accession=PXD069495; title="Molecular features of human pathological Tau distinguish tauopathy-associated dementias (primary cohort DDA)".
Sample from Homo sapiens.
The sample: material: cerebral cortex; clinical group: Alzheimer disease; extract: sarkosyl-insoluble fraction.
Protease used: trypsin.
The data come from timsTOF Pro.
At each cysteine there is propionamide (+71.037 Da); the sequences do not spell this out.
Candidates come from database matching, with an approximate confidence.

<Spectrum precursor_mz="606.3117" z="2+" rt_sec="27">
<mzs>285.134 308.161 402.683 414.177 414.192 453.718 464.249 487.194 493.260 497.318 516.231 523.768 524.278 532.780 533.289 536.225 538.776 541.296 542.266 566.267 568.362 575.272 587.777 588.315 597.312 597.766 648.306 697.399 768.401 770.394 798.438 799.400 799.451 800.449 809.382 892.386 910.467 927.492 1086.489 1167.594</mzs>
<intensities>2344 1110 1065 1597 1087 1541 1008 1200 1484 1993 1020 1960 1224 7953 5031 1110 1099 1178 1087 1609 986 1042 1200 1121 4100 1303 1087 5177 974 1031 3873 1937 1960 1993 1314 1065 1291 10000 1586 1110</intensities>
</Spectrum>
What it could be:
#1 FHETEAPRPK 99%
Modified residues: none | Calculated mass: 1210.6095 Da | Bonds covered: 6 of 9 | Protein match: NADH dehydrogenase [ubiquinone] 1 alpha subcomplex subunit 6 (NDUFA6, P56556) | Protein positions: 107-116 | Observed mass: 1210.609 Da | Specificity: one end was not made by the enzyme | Order taken from the database: P7-K10
Ions assigned: 285.13 [b2]; 414.18 [b3]; 464.25 [y8++]; 497.32 [y4]; 523.77 [y9-H2O++]; 532.78 [y9++]; 568.36 [y5]; 597.31 [precursor-H2O++]; 697.40 [y6]; 798.44 [y7]; 910.47 [y8-NH3]; 927.49 [y8]